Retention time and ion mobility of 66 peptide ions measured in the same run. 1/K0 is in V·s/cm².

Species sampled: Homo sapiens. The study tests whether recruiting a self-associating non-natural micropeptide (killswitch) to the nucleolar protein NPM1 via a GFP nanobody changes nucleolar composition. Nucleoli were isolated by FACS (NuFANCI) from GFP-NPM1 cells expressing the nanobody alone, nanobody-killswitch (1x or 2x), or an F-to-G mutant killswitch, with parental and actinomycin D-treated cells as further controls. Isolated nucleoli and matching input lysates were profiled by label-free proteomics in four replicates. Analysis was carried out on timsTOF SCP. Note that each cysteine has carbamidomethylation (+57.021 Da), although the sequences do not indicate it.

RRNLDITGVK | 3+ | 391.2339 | 16.4 min | 0.737
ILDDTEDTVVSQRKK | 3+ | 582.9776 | 19.1 min | 0.824
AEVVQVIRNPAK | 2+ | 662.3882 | 23.4 min | 0.975
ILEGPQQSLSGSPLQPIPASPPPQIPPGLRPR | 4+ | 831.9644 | 47.0 min | 1.020
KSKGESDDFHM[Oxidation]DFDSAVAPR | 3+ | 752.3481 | 24.1 min | 0.917
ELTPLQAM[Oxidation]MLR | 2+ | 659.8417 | 43.6 min | 0.957
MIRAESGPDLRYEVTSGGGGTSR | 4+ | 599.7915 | 26.3 min | 0.878
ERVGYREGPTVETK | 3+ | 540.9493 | 14.4 min | 0.775
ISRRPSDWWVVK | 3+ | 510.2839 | 31.5 min | 0.789
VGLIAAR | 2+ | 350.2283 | 22.1 min | 0.703
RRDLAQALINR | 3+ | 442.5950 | 24.0 min | 0.803
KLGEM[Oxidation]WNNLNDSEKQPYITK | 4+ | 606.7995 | 28.8 min | 0.856
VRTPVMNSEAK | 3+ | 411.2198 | 14.9 min | 0.687
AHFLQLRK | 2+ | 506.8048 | 18.6 min | 0.853
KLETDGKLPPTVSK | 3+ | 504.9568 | 19.1 min | 0.809
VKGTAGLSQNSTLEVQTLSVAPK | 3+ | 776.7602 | 35.8 min | 0.966
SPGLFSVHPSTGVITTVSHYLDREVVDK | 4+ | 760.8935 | 51.0 min | 0.965
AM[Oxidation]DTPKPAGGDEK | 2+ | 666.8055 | 11.0 min | 0.943
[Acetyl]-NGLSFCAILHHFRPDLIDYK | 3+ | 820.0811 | 59.5 min | 0.990
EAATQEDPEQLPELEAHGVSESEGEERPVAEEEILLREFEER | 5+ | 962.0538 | 48.5 min | 1.142
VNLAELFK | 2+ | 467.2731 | 45.8 min | 0.820
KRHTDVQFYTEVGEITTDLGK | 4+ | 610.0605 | 40.5 min | 0.870
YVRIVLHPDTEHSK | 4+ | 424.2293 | 20.1 min | 0.752
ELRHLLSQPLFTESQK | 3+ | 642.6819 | 36.3 min | 0.856
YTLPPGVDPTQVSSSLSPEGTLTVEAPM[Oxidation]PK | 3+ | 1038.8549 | 48.1 min | 1.173
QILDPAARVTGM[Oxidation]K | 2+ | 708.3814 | 25.3 min | 1.014
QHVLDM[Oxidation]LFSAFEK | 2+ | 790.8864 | 50.2 min | 1.042
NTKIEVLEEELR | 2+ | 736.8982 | 35.4 min | 1.014
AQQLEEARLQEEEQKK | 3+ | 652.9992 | 16.6 min | 0.892
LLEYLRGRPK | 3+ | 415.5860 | 23.7 min | 0.708
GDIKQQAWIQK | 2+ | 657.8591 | 21.0 min | 0.947
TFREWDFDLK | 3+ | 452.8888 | 39.8 min | 0.743
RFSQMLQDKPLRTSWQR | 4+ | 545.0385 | 29.0 min | 0.823
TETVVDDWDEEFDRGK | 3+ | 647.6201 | 38.0 min | 0.865
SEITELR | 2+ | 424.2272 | 20.0 min | 0.772
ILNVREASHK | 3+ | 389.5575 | 13.3 min | 0.677
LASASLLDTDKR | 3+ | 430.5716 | 24.2 min | 0.743
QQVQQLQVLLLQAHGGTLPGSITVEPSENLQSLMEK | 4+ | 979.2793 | 57.6 min | 1.096
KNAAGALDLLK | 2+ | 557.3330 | 31.0 min | 0.887
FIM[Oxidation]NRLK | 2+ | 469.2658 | 15.6 min | 0.832
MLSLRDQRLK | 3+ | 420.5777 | 21.5 min | 0.711
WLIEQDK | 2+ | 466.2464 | 28.7 min | 0.804
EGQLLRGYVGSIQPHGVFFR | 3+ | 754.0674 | 43.1 min | 0.967
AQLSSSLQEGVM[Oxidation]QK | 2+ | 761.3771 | 23.1 min | 1.042
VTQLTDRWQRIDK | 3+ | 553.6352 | 24.4 min | 0.795
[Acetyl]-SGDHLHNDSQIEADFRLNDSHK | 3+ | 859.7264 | 28.4 min | 1.044
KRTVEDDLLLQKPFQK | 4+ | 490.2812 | 31.0 min | 0.798
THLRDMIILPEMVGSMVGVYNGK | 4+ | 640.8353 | 56.0 min | 0.952
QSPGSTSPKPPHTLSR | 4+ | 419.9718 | 14.2 min | 0.762
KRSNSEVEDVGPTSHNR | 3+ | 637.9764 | 11.3 min | 0.829
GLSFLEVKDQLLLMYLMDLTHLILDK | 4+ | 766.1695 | 64.8 min | 0.970
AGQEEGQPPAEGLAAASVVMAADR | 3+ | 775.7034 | 43.5 min | 1.073
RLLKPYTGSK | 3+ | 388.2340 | 13.5 min | 0.749
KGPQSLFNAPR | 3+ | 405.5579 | 24.7 min | 0.717
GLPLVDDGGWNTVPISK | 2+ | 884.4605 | 47.6 min | 1.089
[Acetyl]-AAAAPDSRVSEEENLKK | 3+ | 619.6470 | 19.0 min | 0.869
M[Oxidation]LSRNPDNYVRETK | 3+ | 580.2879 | 16.9 min | 0.848
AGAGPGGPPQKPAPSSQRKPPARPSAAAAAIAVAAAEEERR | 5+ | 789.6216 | 29.0 min | 1.050
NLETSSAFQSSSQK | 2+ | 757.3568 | 20.0 min | 0.998
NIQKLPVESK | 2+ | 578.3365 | 18.2 min | 0.897
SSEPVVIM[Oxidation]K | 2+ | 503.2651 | 18.9 min | 0.810
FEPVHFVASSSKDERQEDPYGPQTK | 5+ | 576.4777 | 27.8 min | 0.884
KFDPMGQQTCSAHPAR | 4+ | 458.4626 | 16.8 min | 0.776
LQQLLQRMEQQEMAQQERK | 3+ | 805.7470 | 32.8 min | 1.024
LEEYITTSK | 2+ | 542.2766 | 21.4 min | 0.864
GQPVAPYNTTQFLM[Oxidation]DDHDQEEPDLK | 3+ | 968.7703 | 37.8 min | 1.068